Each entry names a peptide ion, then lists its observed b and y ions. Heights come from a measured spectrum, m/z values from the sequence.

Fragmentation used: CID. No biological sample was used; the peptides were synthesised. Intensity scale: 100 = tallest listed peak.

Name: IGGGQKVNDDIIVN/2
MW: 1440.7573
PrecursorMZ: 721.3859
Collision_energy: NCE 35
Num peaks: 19
232.1292 4 y2
345.2133 5 y3
377.7140 3 b8++
413.2143 4 b5
458.2973 4 y4
492.7409 7 b10++
541.3093 11 b6
549.2829 54 b11++
605.8250 100 b12++
607.8224 3 y11++
640.3777 12 b7
655.3591 93 b13++
754.4206 5 b8
802.3941 1 y7
869.4476 7 b9
984.4745 8 b10
1097.5586 39 b11
1210.6426 22 b12
1214.6376 1 y11

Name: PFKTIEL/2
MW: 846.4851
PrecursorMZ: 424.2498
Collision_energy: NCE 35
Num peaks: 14
132.1019 19 y1
245.1284 31 b2
261.1445 9 y2
294.1812 5 b5++
358.7025 80 b6++
373.2234 19 b3
374.2286 7 y3
375.7234 1 y6++
474.2711 11 b4
475.2762 7 y4
587.3552 24 b5
603.3712 100 y5
716.3978 60 b6
750.4396 72 y6

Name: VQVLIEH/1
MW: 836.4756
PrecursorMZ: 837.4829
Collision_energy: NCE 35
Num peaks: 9
285.1194 21 y2
327.2027 36 b3
398.2034 39 y3
440.2867 52 b4
511.2875 35 y4
553.3708 49 b5
610.3559 48 y5
682.4134 100 b6
738.4145 9 y6

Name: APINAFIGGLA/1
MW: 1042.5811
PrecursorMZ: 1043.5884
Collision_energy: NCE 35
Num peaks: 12
396.2242 5 b4
467.2613 6 b5
577.3344 1 y6
614.3297 13 b6
648.3715 3 y7
727.4138 40 b7
762.4145 3 y8
784.4352 11 b8
841.4567 15 b9
875.4985 1 y9
954.5407 100 b10
972.5513 5 y10

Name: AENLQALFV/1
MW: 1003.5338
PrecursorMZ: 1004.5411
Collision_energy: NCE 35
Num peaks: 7
428.2140 2 b4
556.2725 6 b5
577.3344 3 y5
627.3097 19 b6
740.3937 50 b7
804.4614 1 y7
887.4622 100 b8

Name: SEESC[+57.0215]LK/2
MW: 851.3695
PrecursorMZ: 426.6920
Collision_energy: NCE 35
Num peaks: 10
147.1128 2 y1
217.0819 38 b2
260.1969 2 y2
346.1245 6 b3
383.1760 2 y6++
420.2275 3 y3
507.2596 19 y4
593.1872 1 b5
636.3021 100 y5
706.2712 3 b6

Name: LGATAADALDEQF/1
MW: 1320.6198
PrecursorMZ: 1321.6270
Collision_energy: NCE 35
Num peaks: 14
485.2718 2 b6
600.2988 2 b7
651.2985 3 y5
671.3359 13 b8
722.3356 6 y6
784.4199 22 b9
837.3625 6 y7
899.4469 37 b10
908.3996 9 y8
979.4367 9 y9
1028.4895 40 b11
1151.5215 7 y11
1156.5481 100 b12
1208.5430 7 y12